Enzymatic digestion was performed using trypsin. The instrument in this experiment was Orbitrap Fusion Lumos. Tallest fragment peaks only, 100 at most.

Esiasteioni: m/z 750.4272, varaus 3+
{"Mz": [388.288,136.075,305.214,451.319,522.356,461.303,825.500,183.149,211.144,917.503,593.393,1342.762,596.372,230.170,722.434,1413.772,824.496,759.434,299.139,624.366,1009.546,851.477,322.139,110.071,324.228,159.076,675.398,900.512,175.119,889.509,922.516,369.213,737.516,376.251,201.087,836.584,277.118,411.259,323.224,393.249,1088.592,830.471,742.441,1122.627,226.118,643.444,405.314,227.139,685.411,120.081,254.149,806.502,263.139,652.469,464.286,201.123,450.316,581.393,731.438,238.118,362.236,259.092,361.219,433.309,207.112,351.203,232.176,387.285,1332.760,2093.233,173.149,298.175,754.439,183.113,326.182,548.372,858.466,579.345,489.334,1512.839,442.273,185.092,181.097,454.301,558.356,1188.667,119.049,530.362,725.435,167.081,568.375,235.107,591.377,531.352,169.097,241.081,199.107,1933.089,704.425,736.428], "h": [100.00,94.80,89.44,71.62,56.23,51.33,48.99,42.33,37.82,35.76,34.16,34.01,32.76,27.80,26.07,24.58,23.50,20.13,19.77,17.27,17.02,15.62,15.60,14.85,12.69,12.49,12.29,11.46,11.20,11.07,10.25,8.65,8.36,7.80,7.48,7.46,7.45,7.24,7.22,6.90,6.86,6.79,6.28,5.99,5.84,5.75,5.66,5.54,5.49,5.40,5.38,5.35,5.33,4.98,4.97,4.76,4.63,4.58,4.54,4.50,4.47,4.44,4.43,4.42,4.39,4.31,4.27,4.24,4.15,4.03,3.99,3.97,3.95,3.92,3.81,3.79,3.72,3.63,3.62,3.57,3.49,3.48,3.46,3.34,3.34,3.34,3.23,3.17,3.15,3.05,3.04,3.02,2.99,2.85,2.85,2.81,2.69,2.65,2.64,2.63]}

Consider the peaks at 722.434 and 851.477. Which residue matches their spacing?
Between the peaks lies a gap of 129.043, matching glutamate (E), for which the residue mass is 129.043.

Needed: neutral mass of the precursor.
Take the m/z, subtract 1.00728, multiply what remains by 3, and you get 2248.260 Da.

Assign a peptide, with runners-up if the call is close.
SAYYK[+304.2071]PLLSAEEAAK[+304.2071]
Certainty: very high

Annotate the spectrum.
136.075 (Imm-Y); 159.076 (b2); 305.214 (intact tag); 322.139 (b3); 324.228 (internal-PLL); 411.259 (internal-PLLS); 433.309 (y1-H2O); 451.319 (y1); 522.356 (y2); 593.393 (y3); 643.444 (internal-K[+304.2071]PL); 704.425 (y4-H2O); 722.434 (y4); 759.434 (internal-YYK[+304.2071]); 830.471 (internal-AYYK[+304.2071]); 851.477 (y5); 889.509 (a5); 917.503 (b5); 922.516 (y6); 1009.546 (y7); 1122.627 (y8); 1332.760 (y10)